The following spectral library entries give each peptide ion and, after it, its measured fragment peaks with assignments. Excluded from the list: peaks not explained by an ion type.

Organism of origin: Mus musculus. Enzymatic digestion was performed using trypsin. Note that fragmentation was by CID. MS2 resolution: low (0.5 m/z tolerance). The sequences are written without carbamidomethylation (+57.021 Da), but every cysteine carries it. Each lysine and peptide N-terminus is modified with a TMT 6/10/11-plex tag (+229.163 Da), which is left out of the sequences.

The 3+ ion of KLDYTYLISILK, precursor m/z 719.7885
376.2  23 <y1>
377.1  6 <y1 M+1>
408.5  13 <b3²⁺>
489.3  29 <y2>
490.3  5 <y2 M+1>
602.3  11 <y3>
603.4  2 <y3 M+1>
663.0  17 <y9-H2O²⁺>
678.6  47 <b7²⁺>
714.0  18 <p-H2O³⁺>
735.2  36 <b8²⁺>
769.9  16 <b9-NH3²⁺ or b9-H2O²⁺>
778.8  18 <b9²⁺>
786.0  10 <y11²⁺>
802.3  9 <y5>
826.4  100 <b10-H2O²⁺ or b10-NH3²⁺>
835.4  9 <b10²⁺>
882.7  13 <b11-H2O²⁺>
891.8  19 <b11²⁺>
1342.7  3 <y9>
Match confidence: 99%